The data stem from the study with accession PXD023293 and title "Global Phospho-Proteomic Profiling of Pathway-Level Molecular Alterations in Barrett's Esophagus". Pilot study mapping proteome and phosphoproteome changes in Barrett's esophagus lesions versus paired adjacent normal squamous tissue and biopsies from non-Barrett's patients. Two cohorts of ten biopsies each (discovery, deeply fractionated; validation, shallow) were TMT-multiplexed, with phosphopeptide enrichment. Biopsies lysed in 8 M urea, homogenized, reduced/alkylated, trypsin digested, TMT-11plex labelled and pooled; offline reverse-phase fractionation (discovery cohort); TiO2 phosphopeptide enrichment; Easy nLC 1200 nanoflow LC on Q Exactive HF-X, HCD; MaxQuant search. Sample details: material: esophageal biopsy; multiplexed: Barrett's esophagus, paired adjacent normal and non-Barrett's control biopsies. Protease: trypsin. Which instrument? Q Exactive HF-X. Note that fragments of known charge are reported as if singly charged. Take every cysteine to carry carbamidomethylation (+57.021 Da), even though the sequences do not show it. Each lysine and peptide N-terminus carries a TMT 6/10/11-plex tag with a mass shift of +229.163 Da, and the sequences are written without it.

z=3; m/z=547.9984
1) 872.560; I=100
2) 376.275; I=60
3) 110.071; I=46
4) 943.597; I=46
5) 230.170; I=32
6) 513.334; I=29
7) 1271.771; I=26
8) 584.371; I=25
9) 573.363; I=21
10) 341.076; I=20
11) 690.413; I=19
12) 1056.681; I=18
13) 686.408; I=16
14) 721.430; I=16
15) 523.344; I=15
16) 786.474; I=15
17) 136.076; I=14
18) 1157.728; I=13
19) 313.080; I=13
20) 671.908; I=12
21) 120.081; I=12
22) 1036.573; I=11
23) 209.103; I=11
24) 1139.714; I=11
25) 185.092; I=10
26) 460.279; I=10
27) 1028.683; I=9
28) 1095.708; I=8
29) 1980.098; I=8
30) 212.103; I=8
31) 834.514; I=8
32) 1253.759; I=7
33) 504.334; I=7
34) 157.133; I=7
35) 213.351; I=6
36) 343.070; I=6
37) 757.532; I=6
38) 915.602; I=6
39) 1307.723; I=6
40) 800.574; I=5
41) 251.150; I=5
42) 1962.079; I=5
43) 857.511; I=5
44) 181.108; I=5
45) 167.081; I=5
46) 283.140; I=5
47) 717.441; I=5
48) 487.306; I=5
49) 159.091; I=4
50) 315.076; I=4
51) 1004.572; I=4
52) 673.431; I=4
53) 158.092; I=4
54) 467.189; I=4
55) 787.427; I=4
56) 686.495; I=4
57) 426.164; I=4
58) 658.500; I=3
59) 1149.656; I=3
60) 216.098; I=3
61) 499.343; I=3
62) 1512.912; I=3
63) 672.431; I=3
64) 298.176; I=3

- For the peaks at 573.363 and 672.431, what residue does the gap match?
  The interval measures 99.068 and matches valine (V), residue mass 99.068.

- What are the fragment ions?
  376.275 y1
523.344 y2
686.408 y3
460.279 b2
573.363 b3
672.431 b4
786.474 b5
857.511 b6
120.081 imm(F)
136.076 imm(Y)
230.170 whole tag

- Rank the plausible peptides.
  MVLVNAVYFK
Confidence: firm

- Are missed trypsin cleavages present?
  Zero.